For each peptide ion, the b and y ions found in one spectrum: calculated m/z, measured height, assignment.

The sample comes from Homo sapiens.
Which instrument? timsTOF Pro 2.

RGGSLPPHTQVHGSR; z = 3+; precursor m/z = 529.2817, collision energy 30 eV
(284.664) 5000 [b(6)^2+]
(319.172) 5938 [y(3)]
(401.720) 5210 [b(8)^2+]
(452.243) 6562 [b(9)^2+]
(471.267) 10000 [b(5)]
(509.762) 3855 [y(9)^2+]
(555.300) 4375 [y(5)]
(683.358) 6875 [y(6)]
(784.406) 4270 [y(7)]
(802.432) 3333 [b(8)]
(1018.518) 2812 [y(9)]

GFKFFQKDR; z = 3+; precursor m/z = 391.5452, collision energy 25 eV
(347.188) 7124 [y(5)^2+]
(418.241) 5171 [y(3)]
(442.245) 2874 [b(7)^2+]
(480.261) 2529 [b(4)]
(484.769) 3103 [y(7)^2+]
(546.299) 5400 [y(4)]
(627.329) 5864 [b(5)]
(693.368) 10000 [y(5)]
(840.436) 5977 [y(6)]

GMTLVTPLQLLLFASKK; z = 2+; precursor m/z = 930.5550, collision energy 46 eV
(290.117) 4033 [b(3)]
(362.240) 4517 [y(3)]
(403.201) 7417 [b(4)]
(433.277) 1613 [y(4)]
(502.269) 8711 [b(5)]
(580.345) 10000 [y(5)]
(603.317) 7905 [b(6)]
(693.429) 4033 [y(6)]
(700.370) 5645 [b(7)]
(806.513) 3547 [y(7)]
(919.598) 1774 [y(8)]
(1160.740) 2097 [y(10)]
(1257.793) 1774 [y(11)]
(1358.841) 7256 [y(12)]
(1457.909) 2097 [y(13)]
(1498.870) 3708 [b(14)]

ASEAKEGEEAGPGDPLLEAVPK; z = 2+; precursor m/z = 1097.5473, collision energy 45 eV
(244.166) 6040 [y(2)]
(616.294) 1887 [b(6)]
(866.535) 10000 [y(8)]
(931.400) 4341 [b(9)]
(1135.636) 4150 [y(11)]
(1192.657) 1887 [y(12)]
(1328.560) 5283 [b(14)]

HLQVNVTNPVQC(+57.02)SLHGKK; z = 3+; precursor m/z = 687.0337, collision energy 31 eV
(251.150) 4070 [b(2)]
(332.229) 4534 [y(3)]
(346.198) 1511 [b(6)^2+]
(379.209) 7676 [b(3)]
(396.722) 3838 [b(7)^2+]
(415.221) 4070 [y(7)^2+]
(453.743) 2441 [b(8)^2+]
(469.288) 1395 [y(4)]
(478.277) 3604 [b(4)]
(502.270) 6743 [b(9)^2+]
(551.804) 5933 [b(10)^2+]
(577.311) 5933 [y(10)^2+]
(582.372) 5581 [y(5)]
(592.320) 10000 [b(5)]
(634.332) 2908 [y(11)^2+]
(684.856) 5234 [y(12)^2+]
(691.389) 4302 [b(6)]
(791.412) 2559 [y(14)^2+]
(792.436) 2441 [b(7)]
(829.435) 7559 [y(7)]
(864.436) 5815 [b(15)^2+]
(892.947) 2791 [b(16)^2+]
(904.975) 7207 [y(16)^2+]
(906.479) 6860 [b(8)]
(957.493) 2791 [y(8)]
(961.517) 3022 [y(17)^2+]
(1153.615) 3372 [y(10)]
(1230.659) 1511 [b(11)]
(1267.658) 2908 [y(11)]